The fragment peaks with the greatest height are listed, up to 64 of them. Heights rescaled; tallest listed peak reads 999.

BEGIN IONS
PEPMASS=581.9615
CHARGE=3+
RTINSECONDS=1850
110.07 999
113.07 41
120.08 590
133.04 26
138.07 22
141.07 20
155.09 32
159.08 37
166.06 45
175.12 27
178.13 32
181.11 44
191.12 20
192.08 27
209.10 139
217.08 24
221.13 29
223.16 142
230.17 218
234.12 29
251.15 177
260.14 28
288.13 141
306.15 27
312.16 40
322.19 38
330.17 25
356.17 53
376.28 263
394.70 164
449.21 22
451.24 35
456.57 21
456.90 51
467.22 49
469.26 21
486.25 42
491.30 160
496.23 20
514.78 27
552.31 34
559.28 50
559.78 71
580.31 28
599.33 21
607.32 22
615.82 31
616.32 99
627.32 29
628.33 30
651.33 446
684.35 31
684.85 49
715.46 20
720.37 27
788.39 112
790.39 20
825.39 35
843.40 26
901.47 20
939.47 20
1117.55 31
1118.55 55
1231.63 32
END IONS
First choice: GTFAHLSELHC(+57.02)DK(+229.16), confident, 99%
Modified residues: carbamidomethylation on C11 and a TMT 6/10/11-plex tag on K13 | Elemental formula: C73[13C]4H119N20[15N]O23S | Theoretical neutral mass: 1742.8613 Da | Error: +0.8 ppm | Matched intensity: 82% | Bonds covered: 10 of 12 | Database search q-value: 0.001
Matched peaks:
110.07 → Imm-H
120.08 → Imm-F
133.04 → Imm-C(cam)
141.07 → b(2)-H2O
159.08 → b(2)
181.11 → int AH-CO
209.10 → int AH
217.08 → int SE
223.16 → int HL-CO
230.17 → whole tag
251.15 → int HL
288.13 → b(3)-H2O
306.15 → b(3)
312.16 → int LSE-H2O
322.19 → int AHL
330.17 → int LSE
356.17 → int FAH
376.28 → y(1)
394.70 → y(4)(2+)
451.24 → y(5)(2+)
467.22 → int HLSE
469.26 → int FAHL
491.30 → y(2)
496.23 → b(5)-H2O
559.28 → y(7)(2+)
599.33 → a(6)
607.32 → y(8)-NH3(2+)
615.82 → y(8)(2+)
627.32 → b(6)
651.33 → y(3)
684.35 → y(9)(2+)
684.85 → y(9)(2+) iso1
788.39 → y(4)
825.39 → b(8)-H2O
843.40 → b(8)
901.47 → y(5)
1117.55 → y(7)

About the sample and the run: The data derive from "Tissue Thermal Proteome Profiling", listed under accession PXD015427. Organism: Rattus norvegicus. The protease here was trypsin. Which instrument and fragmentation? Q Exactive and HCD.